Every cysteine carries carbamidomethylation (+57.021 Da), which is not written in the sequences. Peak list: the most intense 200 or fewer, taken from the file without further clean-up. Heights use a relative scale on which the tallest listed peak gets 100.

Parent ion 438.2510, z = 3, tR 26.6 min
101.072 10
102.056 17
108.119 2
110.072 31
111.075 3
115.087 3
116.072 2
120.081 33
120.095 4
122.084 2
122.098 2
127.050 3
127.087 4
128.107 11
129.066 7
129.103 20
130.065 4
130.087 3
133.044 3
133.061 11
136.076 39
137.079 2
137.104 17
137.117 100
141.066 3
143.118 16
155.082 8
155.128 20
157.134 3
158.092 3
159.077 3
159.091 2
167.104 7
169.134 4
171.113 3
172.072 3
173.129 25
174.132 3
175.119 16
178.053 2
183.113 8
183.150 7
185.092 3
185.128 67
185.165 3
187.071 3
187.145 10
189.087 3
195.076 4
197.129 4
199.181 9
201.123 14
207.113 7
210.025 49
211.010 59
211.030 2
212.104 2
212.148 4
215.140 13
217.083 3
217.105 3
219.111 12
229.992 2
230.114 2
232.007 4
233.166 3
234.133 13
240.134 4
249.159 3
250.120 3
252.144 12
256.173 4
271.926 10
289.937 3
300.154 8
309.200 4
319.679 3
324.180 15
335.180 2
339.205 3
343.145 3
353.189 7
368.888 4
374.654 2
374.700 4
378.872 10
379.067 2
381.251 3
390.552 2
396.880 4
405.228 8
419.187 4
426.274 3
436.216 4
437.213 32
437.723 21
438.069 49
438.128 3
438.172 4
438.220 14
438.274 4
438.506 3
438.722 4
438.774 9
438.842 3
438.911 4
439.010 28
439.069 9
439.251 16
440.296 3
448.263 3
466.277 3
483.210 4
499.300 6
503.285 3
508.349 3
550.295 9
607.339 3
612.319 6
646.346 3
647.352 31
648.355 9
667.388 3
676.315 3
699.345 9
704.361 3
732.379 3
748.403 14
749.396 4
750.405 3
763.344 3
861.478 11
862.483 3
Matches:
* VTDK[Label:13C(6)15N(2)]LTPIHDR[Label:13C(6)15N(4)], 99%
Modified residues: a heavy SILAC label on K4 and a heavy SILAC label on R11; Monoisotopic mass: 1311.7266 Da; Mass error: +3.5 ppm; Matched intensity: 24%; Bond coverage: 10 of 10; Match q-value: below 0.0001; Protein match: Proteasome subunit beta type-6 (PSMB6, P28072); Residues: 64-74; Neutral mass: 1311.731 Da
Peaks accounted for: 110.072 [imm. H], 111.075 [imm. H 13C], 173.129 [a2], 174.132 [a2 13C], 183.113 [b2-H2O], 185.128 [y1], 201.123 [b2], 219.111 [y3++], 300.154 [y2], 324.180 [y5++], 335.180 [TDK[Label:13C(6)15N(2)]-H2O internal], 353.189 [TDK[Label:13C(6)15N(2)] internal], 374.700 [y6++], 405.228 [y10+++], 466.277 [TDK[Label:13C(6)15N(2)]L internal], 499.300 [y8++], 550.295 [y4], 607.339 [y10++], 647.352 [y5], 648.355 [y5 13C], 748.403 [y6], 861.478 [y7], 862.483 [y7 13C]

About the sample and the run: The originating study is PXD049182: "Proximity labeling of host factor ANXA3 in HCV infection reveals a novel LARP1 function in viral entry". Recorded for this sample: organism: Homo sapiens; hepatitis C virus; strain: Huh7.5; material: cell lysate streptavidin pull-down; extract: biotinylated proteins, streptavidin enrichment, in-gel trypsin digest. Proteolysis: trypsin. Spectra from Q Exactive, fragmentation method HCD.